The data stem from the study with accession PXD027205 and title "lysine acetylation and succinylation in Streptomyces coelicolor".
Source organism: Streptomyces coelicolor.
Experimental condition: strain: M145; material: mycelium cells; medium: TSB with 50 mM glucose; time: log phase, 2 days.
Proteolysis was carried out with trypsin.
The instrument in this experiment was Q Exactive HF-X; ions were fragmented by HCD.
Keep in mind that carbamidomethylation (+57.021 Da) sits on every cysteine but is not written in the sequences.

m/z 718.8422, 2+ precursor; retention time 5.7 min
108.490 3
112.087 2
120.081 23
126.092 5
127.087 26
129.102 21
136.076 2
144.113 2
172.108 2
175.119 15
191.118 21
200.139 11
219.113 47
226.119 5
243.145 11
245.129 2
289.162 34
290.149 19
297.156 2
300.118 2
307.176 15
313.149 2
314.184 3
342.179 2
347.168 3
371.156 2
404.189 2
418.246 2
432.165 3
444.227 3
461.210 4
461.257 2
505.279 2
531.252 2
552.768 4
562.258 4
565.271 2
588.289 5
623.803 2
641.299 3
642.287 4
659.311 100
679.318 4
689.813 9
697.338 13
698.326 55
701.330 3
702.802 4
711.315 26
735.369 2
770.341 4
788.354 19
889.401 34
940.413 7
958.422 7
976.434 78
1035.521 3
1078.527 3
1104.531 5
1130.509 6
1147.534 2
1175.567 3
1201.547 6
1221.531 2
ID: none found
Neutral mass: 1435.670 Da